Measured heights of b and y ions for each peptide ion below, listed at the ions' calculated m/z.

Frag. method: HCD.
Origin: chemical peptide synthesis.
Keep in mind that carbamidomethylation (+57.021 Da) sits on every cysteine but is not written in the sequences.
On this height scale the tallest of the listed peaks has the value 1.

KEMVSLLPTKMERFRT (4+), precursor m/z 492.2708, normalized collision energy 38
(120.066,0.09) (y(1))
(258.145,0.03) (b(2))
(276.167,0.04) (y(2))
(389.210,0.08) (y(9) 3+)
(420.213,0.02) (y(6) 2+)
(423.235,0.05) (y(3))
(463.249,0.02) (b(12) 3+)
(464.599,0.04) (y(11) 3+)
(484.261,0.15) (y(7) 2+)
(488.254,0.04) (b(4))
(500.281,0.01) (b(9) 2+)
(515.283,0.01) (b(13) 3+)
(534.785,0.20) (y(8) 2+)
(575.286,0.36) (b(5))
(579.336,0.02) (y(4))
(583.311,1.00) (y(9) 2+)
(639.853,0.08) (y(10) 2+)
(688.370,0.25) (b(6))
(696.395,0.02) (y(11) 2+)
(739.911,0.04) (y(12) 2+)
(801.454,0.01) (b(7))

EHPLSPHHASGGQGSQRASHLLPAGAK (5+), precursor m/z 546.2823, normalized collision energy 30
(147.113,0.09) (y(1))
(218.150,0.01) (y(2))
(222.134,0.15) (y(5) 2+)
(267.109,0.98) (b(2))
(275.171,0.10) (y(3))
(346.208,0.07) (y(4))
(443.261,1.00) (y(5))
(503.746,0.01) (b(9) 2+)
(545.629,0.04) (y(17) 3+)
(556.345,0.21) (y(6))
(564.278,0.04) (b(5))
(574.640,0.09) (y(18) 3+)
(641.305,0.04) (b(19) 3+)
(644.005,0.27) (y(20) 3+)
(669.429,0.09) (y(7))
(686.992,0.19) (b(20) 3+)
(689.691,0.25) (y(21) 3+)
(696.889,0.15) (y(14) 2+)
(722.042,0.18) (y(22) 3+)
(724.686,0.03) (b(21) 3+)
(751.053,0.36) (y(23) 3+)
(788.747,0.21) (y(24) 3+)
(789.429,0.19) (y(16) 2+)
(798.389,0.06) (b(7))
(817.940,0.06) (y(17) 2+)
(861.456,0.21) (y(18) 2+)
(961.454,0.04) (b(19) 2+)
(965.504,0.09) (y(20) 2+)

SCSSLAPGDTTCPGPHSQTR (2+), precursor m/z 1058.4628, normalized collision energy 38
(175.119,0.07) (y(1))
(248.070,0.43) (b(2))
(276.167,0.08) (y(2))
(335.102,0.16) (b(3))
(404.225,0.04) (y(3))
(422.134,0.04) (b(4))
(491.257,0.17) (y(4))
(535.218,0.03) (b(5))
(606.255,0.02) (b(6))
(628.316,0.02) (y(5))
(725.369,0.16) (y(6))
(755.839,0.25) (y(14) 2+)
(782.390,0.15) (y(7))
(791.357,0.04) (y(15) 2+)
(879.443,1.00) (y(8))
(1039.474,0.26) (y(9))
(1140.521,0.12) (y(10))
(1241.569,0.39) (y(11))
(1356.596,0.03) (y(12))
(1413.618,0.11) (y(13))
(1510.670,0.68) (y(14))
(1581.707,0.10) (y(15))

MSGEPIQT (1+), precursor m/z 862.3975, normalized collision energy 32
(219.080,0.10) (b(2))
(248.124,0.68) (y(2))
(276.101,0.09) (b(3))
(361.208,0.08) (y(3))
(405.144,0.30) (b(4))
(458.261,1.00) (y(4))
(502.197,0.12) (b(5))
(615.281,0.24) (b(6))
(743.339,0.11) (b(7))

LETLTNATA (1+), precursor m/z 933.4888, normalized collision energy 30
(191.103,0.10) (y(2))
(243.134,0.44) (b(2))
(344.182,1.00) (b(3))
(558.313,0.21) (b(5))
(743.393,0.59) (b(7))
(844.441,0.13) (b(8))